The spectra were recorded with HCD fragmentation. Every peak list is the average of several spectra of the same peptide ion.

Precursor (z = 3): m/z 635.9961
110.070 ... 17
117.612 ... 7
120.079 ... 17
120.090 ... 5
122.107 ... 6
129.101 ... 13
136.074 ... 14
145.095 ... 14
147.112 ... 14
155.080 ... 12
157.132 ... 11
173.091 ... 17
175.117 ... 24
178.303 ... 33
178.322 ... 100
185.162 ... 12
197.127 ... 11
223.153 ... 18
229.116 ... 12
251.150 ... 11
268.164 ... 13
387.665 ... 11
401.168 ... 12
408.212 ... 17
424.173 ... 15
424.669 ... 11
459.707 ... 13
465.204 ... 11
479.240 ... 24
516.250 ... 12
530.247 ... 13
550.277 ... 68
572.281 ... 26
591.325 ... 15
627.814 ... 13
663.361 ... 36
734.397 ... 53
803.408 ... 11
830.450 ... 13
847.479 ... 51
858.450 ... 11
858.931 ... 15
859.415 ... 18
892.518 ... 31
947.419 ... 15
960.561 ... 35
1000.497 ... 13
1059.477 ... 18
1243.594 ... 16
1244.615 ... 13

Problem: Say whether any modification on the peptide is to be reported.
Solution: Yes, it has oxidation on M4.

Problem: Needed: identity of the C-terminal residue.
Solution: K = lysine.

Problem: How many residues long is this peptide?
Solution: 18 residues in total.

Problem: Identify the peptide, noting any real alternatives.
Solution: ATQM(ox)FDHVILAIAASSSK
P(correct): 99%

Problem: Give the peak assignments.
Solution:
mz,ion
110.070,imm H
120.079,imm F
129.101,y(1)-H2O
145.095,a(2)
147.112,y(1)
155.080,b(2)-H2O
173.091,b(2)
408.212,y(4)
424.173,b(7)++
424.669,b(7)++ isotope
479.240,y(5)
530.247,b(9)++
550.277,y(6)
663.361,y(7)
734.397,y(8)
803.408,y(15)++
830.450,y(9)-NH3
847.479,y(9)
858.450,y(16)-H2O++
858.931,y(16)-NH3++
960.561,y(10)
1059.477,b(9)
1243.594,b(11)
1244.615,b(11) isotope

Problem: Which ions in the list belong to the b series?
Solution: b2, b7, b9 and b11.